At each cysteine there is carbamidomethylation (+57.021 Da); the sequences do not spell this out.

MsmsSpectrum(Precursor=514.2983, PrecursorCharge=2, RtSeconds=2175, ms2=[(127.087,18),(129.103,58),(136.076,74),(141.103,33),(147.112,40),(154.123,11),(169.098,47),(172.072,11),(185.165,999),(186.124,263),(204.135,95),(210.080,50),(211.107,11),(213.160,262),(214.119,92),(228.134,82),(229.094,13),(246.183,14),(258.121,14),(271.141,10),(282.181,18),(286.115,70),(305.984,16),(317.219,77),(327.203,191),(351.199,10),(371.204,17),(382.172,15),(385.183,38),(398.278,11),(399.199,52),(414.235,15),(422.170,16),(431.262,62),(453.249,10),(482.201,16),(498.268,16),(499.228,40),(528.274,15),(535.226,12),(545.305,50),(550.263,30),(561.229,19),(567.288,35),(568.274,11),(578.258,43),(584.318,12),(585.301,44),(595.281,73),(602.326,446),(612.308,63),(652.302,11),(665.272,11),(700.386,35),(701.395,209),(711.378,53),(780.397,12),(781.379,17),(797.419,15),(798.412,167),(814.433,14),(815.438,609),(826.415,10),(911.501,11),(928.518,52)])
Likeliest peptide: VINVGNNLGK - 0.99
Modified residues: none; Formula: C44H78N14O14; Calculated mass: 1026.5822 Da; Precursor error: -0.1 ppm; Matched intensity: 82%; Protein match: Glycogen biosynthesis protein (glgD, Q18A80); Species: Clostridioides difficile; Residues whose order the peaks leave open: none
Annotation: a2 = 185.165 | y8 = 815.438 | y6 = 602.326 | y2-H2O = 186.124 | b2 = 213.160 | y7 = 701.395 | b3 = 327.203 | y8-NH3 = 798.412 | y2 = 204.135 | int(NV) = 214.119 | int(IN) = 228.134 | y3 = 317.219 | int(GNN) = 286.115 | y4 = 431.262 | y1-H2O = 129.103 | b7 = 711.378 | y9 = 928.518 | int(GNNL) = 399.199 | y5 = 545.305 | y6-NH3 = 585.301 | y1 = 147.112 | int(NVGN) = 385.183 | y4-NH3 = 414.235 | y5-NH3 = 528.274 | int(NN) = 229.094 | int(GN) = 172.072 | y9-NH3 = 911.501 | int(NVG) = 271.141 | y7 2+ = 351.199

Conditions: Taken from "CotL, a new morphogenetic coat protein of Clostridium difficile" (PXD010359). Species sampled: Clostridioides difficile 630. The proteins underwent trypsin digestion. The mass spectrometer used was Q Exactive HF, with HCD as the fragmentation method.